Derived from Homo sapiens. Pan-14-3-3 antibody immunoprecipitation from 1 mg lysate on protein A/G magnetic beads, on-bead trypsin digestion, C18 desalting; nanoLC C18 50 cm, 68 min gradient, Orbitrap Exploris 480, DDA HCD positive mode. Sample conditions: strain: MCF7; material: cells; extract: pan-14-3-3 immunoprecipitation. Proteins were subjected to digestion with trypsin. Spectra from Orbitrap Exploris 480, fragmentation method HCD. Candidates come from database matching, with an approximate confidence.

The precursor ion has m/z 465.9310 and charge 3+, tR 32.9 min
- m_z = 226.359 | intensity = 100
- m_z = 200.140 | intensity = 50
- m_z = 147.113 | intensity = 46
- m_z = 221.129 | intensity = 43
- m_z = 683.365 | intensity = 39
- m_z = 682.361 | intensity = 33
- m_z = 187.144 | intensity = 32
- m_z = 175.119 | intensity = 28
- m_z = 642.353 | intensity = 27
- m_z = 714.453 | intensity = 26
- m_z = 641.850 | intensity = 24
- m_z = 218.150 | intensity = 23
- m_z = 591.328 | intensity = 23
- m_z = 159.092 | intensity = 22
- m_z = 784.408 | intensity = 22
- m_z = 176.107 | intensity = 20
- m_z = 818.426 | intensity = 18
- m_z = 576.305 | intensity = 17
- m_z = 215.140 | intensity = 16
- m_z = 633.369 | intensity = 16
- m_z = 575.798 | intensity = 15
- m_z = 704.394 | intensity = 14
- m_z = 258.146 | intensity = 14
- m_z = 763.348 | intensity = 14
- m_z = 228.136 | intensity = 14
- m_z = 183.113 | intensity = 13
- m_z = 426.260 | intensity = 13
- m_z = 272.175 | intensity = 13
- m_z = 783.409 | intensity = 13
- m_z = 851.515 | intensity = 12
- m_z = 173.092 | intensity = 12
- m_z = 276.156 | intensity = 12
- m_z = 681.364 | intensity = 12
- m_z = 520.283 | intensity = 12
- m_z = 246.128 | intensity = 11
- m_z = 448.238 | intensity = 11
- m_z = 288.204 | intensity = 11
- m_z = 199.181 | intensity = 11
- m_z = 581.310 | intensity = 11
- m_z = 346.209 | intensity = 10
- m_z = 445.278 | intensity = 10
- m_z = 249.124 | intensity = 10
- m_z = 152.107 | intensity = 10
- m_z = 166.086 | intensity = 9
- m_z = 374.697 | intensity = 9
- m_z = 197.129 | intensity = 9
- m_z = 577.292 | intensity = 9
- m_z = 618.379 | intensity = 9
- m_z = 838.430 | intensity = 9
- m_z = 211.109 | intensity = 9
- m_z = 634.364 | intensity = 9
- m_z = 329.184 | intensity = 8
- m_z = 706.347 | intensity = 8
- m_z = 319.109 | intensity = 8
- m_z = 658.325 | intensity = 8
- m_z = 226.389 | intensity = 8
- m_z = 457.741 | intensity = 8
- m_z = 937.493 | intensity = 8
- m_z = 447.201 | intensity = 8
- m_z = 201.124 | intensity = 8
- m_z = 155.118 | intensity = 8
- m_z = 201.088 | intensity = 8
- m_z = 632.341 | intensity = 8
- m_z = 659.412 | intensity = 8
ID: LTC(cam)GLHGLVVQAK (confidence 99%)
Elemental formula: C61H106N18O17S
Explained intensity: 33%
Bonds covered: 8 of 12
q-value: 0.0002
Taxon: Homo sapiens
Measured neutral mass: 1394.771 Da
Labelled peaks: y1 +K = 147.113, y2 +A = 218.150, y3 +Q = 346.209, y4 +V = 445.278, y7 +GLV = 714.453, y8 +H = 851.515, y8^2 = 426.260, y11^2 +C(cam)GL = 591.328, y12^2 +T = 641.850, b2 +LT = 215.140, y2-H2O = 200.140, y2-NH3 = 201.124, y3-NH3 = 329.184, b2-H2O = 197.129, b11-NH3^2 = 581.310, a2 = 187.144, internal TC(cam)G = 319.109, y12^2+i = 642.353